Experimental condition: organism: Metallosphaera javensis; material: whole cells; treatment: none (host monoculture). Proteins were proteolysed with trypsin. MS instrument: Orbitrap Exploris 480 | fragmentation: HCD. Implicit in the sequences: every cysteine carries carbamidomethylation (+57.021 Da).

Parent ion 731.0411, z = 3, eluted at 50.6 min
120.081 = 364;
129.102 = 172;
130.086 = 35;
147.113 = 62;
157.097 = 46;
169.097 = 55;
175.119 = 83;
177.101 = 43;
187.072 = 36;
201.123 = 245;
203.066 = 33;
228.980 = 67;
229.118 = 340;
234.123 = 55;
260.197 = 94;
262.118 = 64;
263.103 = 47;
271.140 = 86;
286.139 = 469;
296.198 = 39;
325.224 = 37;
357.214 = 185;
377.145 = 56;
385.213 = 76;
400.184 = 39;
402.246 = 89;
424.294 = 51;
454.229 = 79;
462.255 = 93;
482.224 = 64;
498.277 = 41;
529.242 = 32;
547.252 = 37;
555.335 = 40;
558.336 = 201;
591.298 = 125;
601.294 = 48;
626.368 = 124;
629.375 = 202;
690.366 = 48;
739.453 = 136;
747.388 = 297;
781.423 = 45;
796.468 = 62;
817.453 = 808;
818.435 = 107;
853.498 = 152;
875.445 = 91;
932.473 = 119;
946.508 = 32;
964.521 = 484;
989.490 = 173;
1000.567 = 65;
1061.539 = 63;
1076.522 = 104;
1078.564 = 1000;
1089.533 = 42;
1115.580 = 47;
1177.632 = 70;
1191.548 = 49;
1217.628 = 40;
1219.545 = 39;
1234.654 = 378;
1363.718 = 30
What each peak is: 147.113 y1 | 260.197 y2 | 462.255 y4 | 591.298 y5 | 690.366 y6 | 747.388 y7 | 818.435 y8 | 875.445 y9 | 932.473 y10 | 989.490 y11 | 1076.522 y12 | 1191.548 y13 | 325.224 b3 | 424.294 b4 | 555.335 b5 | 626.368 b6 | 739.453 b7 | 796.468 b8 | 853.498 b9 | 1000.567 b10 | 1115.580 b11 | 129.102 y1-H2O | 130.086 y1-NH3 | 357.214 y3-H2O | 262.118 int GGF | 286.139 int GVE | 296.198 int PVV | 377.145 int GGFD | 498.277 int PVVMA | 120.081 Imm-F
Peptide call: KPVVMAIGGFDSGGGAGVESDIK - 0.99
Monoisotopic mass: 2190.0991 Da
Precursor error: +1.1 ppm
Matched intensity: 41%
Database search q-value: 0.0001
Observed mass: 2190.101 Da
Order not fixed by the main ion series: K1-V3, S20-D21